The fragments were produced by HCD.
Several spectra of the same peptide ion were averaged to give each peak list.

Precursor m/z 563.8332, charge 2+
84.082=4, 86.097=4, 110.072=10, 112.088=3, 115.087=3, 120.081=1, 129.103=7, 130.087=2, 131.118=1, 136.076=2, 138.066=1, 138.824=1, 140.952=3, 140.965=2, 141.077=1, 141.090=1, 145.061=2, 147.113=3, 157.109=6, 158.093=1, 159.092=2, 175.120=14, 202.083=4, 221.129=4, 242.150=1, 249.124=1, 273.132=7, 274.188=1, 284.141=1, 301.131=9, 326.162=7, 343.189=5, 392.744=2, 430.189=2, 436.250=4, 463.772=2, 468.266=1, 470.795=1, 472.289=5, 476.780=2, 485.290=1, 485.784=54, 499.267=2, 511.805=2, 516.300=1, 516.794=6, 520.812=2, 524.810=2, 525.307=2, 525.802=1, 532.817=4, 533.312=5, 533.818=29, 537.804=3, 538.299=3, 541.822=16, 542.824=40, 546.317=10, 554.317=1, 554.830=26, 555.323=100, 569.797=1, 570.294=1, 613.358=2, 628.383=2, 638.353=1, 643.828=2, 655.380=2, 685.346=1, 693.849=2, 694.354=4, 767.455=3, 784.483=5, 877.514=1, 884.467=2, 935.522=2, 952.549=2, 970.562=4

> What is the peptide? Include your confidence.
WRGVRPTVR
Match confidence: secure, 99%

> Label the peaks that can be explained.
p-NH3++ (555.323); p-H2O++ (554.830); y1+ (175.120); b2-NH3+ (326.162); y1-H2O+ (157.109); b2+ (343.189); y7+ (784.483); y4+ (472.289); immonium R-NH3 (112.088); y7-NH3+ (767.455); immonium W (159.092); b5+ (655.380); b8++ (476.780); b8+ (952.549); b8-NH3+ (935.522); y7++ (392.744); b5-NH3+ (638.353); y8++ (470.795); b8-NH3++ (468.266); y2+ (274.188); y1-NH3+ (158.093)

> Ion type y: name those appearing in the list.
y1, y2, y4, y7 and y8.